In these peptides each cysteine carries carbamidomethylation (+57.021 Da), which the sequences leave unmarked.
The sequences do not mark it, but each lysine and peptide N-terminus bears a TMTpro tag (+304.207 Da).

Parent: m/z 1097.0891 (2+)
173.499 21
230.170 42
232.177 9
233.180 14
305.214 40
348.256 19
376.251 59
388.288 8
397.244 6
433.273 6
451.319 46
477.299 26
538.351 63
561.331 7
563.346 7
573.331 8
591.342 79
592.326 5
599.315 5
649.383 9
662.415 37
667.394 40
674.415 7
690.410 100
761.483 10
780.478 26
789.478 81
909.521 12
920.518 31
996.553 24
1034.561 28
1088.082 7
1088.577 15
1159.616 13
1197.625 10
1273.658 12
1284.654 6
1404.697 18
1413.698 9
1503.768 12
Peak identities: 451.319 -> y1 +K | 538.351 -> y2 +S | 667.394 -> y3 +E | 780.478 -> y4 +I | 909.521 -> y5 +E | 996.553 -> y6 +S | 1159.616 -> y7 +Y | 1273.658 -> y8 +N | 1404.697 -> y9 +M | 1503.768 -> y10 +V | 376.251 -> b1 +A | 477.299 -> b2 +T | 591.342 -> b3 +N | 690.410 -> b4 +V | 789.478 -> b5 +V | 920.518 -> b6 +M | 1034.561 -> b7 +N | 1197.625 -> b8 +Y | 1284.654 -> b9 +S | 1413.698 -> b10 +E | 649.383 -> y3-H2O | 573.331 -> b3-H2O | 348.256 -> a1 | 563.346 -> a3 | 662.415 -> a4 | 761.483 -> a5 | 1088.082 -> p-H2O 2+ | 1088.577 -> p-NH3 2+ | 305.214 -> tag ion
Interpretation: ATNVVMNYSEIESK [99%]
PTMs: only the fixed ones
Formula: C83[13C]14H159N19[15N]4O31S
Explained intensity: 87%
Backbone bonds with an ion: 13 of 13
Protein: Clathrin interactor 1 (Clint1, A0A0G2JW94)
Position in protein: 14-27
Taxon: Rattus norvegicus
Stretches of unproven order: none

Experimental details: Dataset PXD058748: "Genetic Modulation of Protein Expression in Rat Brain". Source organism: Rattus norvegicus. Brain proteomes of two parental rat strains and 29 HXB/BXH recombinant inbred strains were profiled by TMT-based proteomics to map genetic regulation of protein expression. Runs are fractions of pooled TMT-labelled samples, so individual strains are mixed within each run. Sample details: material: whole brain. Digestion was done with trypsin. Recorded with HCD fragmentation (instrument: Orbitrap Fusion).